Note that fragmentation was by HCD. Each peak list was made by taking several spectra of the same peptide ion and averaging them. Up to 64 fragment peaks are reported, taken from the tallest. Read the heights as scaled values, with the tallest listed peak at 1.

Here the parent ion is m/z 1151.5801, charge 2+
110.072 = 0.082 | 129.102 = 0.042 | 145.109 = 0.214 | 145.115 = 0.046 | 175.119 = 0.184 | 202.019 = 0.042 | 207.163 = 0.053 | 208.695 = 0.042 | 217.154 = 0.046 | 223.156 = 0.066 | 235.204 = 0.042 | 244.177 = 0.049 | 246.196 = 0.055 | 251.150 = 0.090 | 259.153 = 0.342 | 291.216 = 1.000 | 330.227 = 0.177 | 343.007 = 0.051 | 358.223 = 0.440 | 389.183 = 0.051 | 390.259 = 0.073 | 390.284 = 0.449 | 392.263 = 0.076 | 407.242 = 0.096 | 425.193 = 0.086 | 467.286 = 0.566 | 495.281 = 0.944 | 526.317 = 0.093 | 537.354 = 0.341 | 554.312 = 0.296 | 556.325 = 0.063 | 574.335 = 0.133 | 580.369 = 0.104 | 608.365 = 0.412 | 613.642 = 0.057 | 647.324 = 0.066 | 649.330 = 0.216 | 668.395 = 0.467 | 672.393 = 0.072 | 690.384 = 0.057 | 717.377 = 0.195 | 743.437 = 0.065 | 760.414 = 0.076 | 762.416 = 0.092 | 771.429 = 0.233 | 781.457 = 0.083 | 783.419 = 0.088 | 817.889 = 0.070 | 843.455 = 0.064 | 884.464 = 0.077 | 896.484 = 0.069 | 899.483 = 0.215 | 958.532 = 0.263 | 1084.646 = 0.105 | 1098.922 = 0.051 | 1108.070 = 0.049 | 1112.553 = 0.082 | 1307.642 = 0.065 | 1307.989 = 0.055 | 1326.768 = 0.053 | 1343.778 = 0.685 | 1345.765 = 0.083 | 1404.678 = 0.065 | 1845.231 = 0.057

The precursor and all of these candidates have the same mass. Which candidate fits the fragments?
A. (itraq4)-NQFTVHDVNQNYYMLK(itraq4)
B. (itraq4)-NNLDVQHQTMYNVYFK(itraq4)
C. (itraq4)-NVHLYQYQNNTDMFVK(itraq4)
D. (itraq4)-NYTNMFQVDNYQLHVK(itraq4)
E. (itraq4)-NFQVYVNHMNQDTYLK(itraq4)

The answer is (itraq4)-NVHLYQYQNNTDMFVK(itraq4), option C. Count of matched b and y ions: 2 for A, 2 for B, 14 for C, 3 for D and 6 for E.

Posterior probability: 0.99
Identified fragments:
291.216 → y1 +K(itraq4)
390.284 → y2 +V
537.354 → y3 +F
668.395 → y4 +M
783.419 → y5 +D
884.464 → y6 +T
1112.553 → y8 +NN
259.153 → b1 +(itraq4)-N
358.223 → b2 +V
495.281 → b3 +H
608.365 → b4 +L
771.429 → b5 +Y
899.483 → b6 +Q
817.889 → b12++
330.227 → a2
467.286 → a3
580.369 → a4
743.437 → a5
223.156 → int HL-CO
251.150 → int HL
110.072 → imm(H)
145.109 → tag ion